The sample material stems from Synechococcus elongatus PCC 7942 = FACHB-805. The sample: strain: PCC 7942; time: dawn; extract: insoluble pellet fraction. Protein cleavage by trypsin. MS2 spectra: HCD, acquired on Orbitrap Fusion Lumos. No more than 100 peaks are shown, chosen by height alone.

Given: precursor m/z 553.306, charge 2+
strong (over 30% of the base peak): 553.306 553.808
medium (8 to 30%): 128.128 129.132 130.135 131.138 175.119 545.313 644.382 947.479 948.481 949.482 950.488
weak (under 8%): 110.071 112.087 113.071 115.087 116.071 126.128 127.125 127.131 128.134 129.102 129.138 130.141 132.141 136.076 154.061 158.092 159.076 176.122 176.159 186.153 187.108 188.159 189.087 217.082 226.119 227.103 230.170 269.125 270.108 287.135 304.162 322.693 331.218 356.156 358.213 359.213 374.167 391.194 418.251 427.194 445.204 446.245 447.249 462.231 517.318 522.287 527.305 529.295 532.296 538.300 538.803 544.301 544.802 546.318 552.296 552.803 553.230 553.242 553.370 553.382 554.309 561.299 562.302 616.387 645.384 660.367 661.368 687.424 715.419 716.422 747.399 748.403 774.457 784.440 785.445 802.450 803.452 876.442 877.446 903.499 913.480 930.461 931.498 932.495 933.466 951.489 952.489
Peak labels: imm. R-NH3 (112.087); tag reporter (126.128); tag reporter (127.125); tag reporter (127.131); tag reporter (128.128); tag reporter (128.134); tag reporter (129.132); tag reporter (129.138); tag reporter (130.135); tag reporter (130.141); tag reporter (131.138); tag reporter iso1 (132.141); y(1)-NH3 (158.092); int(AS) (159.076); y(1) (175.119); y(1) iso1 (176.122); int(SV) (187.108); int(SE-CO) (189.087); int(SE) (217.082); tag ion (230.170); y(2)-NH3 (287.135); y(2) (304.162); a(1) (331.218); b(1) (359.213); y(3)-NH3 (374.167); y(3) (391.194); a(2) (418.251); y(4)-NH3 (445.204); b(2) (446.245); b(2) iso1 (447.249); y(4) (462.231); a(3) (517.318); b(3)-H2O (527.305); precursor-H2O²⁺ (544.301); precursor-H2O²⁺ iso1 (544.802); b(3) (545.313); b(3) iso1 (546.318); precursor²⁺ (553.306); precursor²⁺ iso1 (553.808); precursor²⁺ iso2 (554.309); y(5) (561.299); y(5) iso1 (562.302); a(4) (616.387); b(4) (644.382); b(4) iso1 (645.384); y(6) (660.367); y(6) iso1 (661.368); a(5) (687.424); b(5) (715.419); b(5) iso1 (716.422); y(7) (747.399); y(7) iso1 (748.403); a(6) (774.457); b(6)-H2O (784.440); b(6)-H2O iso1 (785.445); b(6) (802.450); b(6) iso1 (803.452); a(7) (903.499); b(7)-H2O (913.480); b(7) (931.498); b(7) iso1 (932.495)
Candidate sequences:
  (tmt)-ESVVASER [firm]
Monoisotopic mass: 1104.5978 Da
Share of listed intensity explained: 81%
Cleavages seen: 7 of 7
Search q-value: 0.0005
Neutral mass: 1104.597 Da
Order not shown by the fragments: none